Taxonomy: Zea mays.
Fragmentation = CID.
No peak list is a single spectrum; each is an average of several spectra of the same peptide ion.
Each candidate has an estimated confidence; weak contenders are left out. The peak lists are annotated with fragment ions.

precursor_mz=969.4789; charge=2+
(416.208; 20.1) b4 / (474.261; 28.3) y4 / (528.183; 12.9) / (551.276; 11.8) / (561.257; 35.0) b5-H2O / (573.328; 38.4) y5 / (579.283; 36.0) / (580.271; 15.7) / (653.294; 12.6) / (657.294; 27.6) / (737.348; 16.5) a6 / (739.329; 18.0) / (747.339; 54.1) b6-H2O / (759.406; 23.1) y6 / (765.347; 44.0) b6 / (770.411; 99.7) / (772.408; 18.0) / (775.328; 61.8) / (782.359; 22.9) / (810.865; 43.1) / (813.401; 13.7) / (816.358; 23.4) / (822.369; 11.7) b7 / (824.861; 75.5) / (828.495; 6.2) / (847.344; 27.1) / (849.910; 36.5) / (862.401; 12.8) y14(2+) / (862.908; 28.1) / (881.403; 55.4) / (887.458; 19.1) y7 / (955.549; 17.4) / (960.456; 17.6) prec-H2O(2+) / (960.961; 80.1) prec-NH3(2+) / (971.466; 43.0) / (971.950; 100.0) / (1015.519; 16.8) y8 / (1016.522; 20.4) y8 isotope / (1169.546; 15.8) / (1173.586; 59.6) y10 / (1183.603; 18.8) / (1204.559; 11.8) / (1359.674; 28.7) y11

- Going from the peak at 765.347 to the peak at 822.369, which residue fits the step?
  gap=57.022; residue=glycine (G); residue mass=57.021

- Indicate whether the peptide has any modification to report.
  No reportable modification.

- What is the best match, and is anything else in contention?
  {"TLNSYWGTQQWVDLAR": "very strong, 99%"}

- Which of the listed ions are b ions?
  b4, b6 and b7.

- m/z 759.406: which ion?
  Identity of m/z 759.406: y6 - the last 6 residues (WVDLAR), charge 1+.